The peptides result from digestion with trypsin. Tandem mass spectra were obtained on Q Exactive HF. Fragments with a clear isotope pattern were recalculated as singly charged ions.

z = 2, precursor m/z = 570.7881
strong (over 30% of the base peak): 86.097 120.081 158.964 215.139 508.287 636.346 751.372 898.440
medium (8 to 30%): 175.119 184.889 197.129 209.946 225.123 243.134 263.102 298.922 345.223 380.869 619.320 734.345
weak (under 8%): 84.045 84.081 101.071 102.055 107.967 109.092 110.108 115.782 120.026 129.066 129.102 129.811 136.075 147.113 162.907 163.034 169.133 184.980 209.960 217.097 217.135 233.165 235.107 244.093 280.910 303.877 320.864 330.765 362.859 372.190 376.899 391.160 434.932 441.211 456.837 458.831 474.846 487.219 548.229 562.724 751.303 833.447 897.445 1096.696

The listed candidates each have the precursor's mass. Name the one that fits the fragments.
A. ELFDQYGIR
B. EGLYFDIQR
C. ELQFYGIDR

Option: A; peptide: ELFDQYGIR. Totals of matched b and y ions: 7 for A, 1 for B and 3 for C.

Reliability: 99%
Peak annotations: 84.045 imm(E-H2O), 86.097 imm(L/I), 101.071 imm(Q), 102.055 a1+, 120.081 imm(F), 136.075 imm(Y), 175.119 y1+, 215.139 a2+, 225.123 b2-H2O+, 235.107 int FD-CO, 243.134 b2+, 244.093 int DQ, 263.102 int FD, 345.223 y3+, 372.190 b3-H2O+, 391.160 int FDQ, 441.211 y7-NH3++, 487.219 b4-H2O+, 508.287 y4+, 619.320 y5-NH3+, 636.346 y5+, 734.345 y6-NH3+, 751.372 y6+, 898.440 y7+